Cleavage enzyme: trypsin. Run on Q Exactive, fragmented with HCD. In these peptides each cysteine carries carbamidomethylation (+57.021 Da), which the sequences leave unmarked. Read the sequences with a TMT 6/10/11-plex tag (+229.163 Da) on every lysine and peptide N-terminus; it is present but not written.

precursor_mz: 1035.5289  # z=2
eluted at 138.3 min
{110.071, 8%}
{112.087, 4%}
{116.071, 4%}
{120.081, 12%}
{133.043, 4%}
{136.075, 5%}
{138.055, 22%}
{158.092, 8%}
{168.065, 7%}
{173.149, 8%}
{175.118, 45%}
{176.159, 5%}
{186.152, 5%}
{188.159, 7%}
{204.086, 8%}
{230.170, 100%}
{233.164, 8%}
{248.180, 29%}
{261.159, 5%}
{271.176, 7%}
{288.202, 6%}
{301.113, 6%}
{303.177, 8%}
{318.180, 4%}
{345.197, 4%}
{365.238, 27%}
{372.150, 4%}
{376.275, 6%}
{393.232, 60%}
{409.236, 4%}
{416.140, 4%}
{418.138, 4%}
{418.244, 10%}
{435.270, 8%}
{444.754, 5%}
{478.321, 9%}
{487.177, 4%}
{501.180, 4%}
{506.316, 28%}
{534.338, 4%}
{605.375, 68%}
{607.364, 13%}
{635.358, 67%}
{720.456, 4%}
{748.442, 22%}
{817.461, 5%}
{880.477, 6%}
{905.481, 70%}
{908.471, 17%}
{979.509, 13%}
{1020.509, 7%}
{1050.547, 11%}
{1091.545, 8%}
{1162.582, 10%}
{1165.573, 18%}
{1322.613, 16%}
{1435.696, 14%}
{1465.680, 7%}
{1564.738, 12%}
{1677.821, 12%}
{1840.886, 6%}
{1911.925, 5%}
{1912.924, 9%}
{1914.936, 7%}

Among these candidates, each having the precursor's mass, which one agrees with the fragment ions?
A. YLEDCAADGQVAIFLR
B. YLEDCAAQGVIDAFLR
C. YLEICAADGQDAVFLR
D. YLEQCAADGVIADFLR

The answer is C.

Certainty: very high, 99%
Ions assigned: {"112.09": "imm. R-17", "120.08": "imm. F", "133.04": "imm. C(cam)", "136.08": "imm. Y", "158.09": "y(1)-17", "175.12": "y(1)", "230.17": "whole tag", "233.16": "internal FL-28", "261.16": "internal FL", "271.18": "y(2)-17", "288.20": "y(2)", "301.11": "internal DGQ", "318.18": "internal AVF", "365.24": "a(1)", "372.15": "internal ADGQ", "393.23": "b(1)", "416.14": "internal DGQD", "418.14": "internal CAAD", "418.24": "y(3)-17", "435.27": "y(3)", "478.32": "a(2)", "506.32": "b(2)", "534.34": "y(4)", "605.38": "y(5)", "607.36": "a(3)", "635.36": "b(3)", "748.44": "b(4)", "880.48": "a(5)", "905.48": "y(8)", "908.47": "b(5)", "979.51": "b(6)", "1020.51": "y(9)", "1050.55": "b(7)", "1091.55": "y(10)", "1162.58": "y(11)", "1165.57": "b(8)", "1322.61": "y(12)", "1435.70": "y(13)", "1465.68": "b(11)", "1564.74": "y(14)", "1677.82": "y(15)"}